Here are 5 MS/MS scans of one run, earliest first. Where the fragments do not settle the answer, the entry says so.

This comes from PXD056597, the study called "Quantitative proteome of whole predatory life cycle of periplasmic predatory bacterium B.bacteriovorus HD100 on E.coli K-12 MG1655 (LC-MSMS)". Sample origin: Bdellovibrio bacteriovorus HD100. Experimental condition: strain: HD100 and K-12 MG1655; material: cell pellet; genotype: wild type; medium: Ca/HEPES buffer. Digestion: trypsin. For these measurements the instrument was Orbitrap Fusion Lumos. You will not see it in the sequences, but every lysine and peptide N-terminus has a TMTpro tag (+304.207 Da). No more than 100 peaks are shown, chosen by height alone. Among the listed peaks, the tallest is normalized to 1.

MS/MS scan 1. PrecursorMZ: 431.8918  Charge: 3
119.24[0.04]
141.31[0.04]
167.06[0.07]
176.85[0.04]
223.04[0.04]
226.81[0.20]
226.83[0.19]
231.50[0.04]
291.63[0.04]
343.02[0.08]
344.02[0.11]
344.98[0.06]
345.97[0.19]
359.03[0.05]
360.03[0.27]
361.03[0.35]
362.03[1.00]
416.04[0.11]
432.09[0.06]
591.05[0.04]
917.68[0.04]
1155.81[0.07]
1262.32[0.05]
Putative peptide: unknown

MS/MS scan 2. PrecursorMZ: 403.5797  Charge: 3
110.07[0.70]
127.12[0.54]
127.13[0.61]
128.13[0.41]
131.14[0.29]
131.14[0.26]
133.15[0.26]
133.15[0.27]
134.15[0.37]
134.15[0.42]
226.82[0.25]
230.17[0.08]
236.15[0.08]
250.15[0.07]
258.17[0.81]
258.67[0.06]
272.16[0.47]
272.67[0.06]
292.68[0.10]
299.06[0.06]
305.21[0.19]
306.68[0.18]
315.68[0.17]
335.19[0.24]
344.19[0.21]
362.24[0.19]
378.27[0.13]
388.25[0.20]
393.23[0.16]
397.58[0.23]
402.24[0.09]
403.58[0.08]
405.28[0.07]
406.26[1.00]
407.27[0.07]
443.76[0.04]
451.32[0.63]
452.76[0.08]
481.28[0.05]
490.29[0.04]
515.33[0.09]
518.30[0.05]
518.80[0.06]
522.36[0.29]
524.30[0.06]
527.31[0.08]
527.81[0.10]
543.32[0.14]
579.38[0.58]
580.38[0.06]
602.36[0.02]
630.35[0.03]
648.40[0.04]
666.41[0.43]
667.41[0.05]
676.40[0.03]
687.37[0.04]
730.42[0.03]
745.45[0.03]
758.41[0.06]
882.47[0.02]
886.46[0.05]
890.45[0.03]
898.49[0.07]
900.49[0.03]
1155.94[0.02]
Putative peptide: unknown

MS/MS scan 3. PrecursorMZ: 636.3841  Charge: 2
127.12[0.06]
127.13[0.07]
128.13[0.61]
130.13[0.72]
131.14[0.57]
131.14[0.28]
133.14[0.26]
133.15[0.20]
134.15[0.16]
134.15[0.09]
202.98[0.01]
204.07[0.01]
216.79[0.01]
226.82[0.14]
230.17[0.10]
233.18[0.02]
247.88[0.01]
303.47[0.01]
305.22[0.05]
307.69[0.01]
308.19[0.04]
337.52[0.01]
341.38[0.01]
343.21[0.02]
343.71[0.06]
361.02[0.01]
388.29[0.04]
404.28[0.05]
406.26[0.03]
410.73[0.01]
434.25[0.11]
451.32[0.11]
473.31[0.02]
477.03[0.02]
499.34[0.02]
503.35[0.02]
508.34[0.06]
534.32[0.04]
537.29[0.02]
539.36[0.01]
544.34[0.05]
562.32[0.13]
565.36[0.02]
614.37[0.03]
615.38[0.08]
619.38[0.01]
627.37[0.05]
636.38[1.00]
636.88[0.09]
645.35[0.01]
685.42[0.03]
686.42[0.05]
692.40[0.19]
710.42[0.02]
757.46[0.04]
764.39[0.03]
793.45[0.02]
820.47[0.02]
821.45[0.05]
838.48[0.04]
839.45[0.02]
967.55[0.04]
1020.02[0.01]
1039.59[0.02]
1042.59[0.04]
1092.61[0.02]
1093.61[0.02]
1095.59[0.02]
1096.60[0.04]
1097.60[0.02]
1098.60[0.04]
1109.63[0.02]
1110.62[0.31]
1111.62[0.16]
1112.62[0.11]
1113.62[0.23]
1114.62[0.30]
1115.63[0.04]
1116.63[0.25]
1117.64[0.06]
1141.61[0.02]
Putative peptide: none found

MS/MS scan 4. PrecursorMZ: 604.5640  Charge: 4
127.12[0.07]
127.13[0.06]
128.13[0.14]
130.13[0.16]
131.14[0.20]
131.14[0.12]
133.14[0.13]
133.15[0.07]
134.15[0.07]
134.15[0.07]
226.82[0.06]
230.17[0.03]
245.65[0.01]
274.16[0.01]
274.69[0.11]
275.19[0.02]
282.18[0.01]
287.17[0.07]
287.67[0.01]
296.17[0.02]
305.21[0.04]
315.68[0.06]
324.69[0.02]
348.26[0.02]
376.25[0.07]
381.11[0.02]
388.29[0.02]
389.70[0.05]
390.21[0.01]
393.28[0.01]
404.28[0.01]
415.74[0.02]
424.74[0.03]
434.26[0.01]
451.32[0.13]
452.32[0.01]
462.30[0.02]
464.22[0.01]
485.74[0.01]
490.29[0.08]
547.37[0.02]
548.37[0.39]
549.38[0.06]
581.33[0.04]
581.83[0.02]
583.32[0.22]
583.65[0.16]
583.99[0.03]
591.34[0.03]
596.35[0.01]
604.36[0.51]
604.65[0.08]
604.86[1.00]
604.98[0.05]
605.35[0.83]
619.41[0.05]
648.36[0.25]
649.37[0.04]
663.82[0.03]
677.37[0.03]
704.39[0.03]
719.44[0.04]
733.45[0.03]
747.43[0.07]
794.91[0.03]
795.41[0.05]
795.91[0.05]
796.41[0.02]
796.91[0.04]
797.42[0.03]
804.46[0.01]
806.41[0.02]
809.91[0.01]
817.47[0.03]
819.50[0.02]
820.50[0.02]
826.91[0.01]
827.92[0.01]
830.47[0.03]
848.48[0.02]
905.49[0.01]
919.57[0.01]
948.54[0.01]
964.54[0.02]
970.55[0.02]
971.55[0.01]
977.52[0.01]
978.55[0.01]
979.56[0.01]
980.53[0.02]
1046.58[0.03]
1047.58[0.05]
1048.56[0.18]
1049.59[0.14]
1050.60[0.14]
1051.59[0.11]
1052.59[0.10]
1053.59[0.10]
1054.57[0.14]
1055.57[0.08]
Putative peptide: none found
Several fragments fit a peptide of similar m/z: VEGNLFAR (2+), giving y6 677.37, b4 704.39, y7 806.41, b5 817.47, b6 964.54

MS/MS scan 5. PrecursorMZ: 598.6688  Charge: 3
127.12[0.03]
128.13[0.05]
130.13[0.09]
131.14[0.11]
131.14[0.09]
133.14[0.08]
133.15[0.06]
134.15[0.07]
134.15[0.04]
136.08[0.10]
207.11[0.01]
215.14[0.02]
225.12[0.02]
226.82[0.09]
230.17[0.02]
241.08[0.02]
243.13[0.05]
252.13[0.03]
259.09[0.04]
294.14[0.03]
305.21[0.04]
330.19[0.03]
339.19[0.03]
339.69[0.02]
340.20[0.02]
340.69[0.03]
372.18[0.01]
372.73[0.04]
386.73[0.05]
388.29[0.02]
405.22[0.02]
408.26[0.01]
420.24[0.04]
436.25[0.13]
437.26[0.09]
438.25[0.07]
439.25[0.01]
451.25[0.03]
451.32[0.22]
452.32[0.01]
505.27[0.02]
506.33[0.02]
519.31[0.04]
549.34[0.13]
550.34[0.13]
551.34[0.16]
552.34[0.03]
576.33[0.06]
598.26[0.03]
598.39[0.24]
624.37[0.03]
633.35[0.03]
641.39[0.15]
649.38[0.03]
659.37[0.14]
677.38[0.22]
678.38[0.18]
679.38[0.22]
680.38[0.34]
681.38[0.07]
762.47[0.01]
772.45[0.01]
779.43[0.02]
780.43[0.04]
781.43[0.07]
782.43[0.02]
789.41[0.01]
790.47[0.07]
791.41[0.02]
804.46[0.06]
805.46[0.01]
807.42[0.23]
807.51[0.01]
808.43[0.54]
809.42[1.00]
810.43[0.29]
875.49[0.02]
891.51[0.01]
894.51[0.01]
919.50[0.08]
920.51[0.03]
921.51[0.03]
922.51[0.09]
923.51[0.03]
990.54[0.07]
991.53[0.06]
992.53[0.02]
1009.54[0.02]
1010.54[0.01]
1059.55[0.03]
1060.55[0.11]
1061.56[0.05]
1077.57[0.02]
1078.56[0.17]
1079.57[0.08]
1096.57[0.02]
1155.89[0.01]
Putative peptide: none found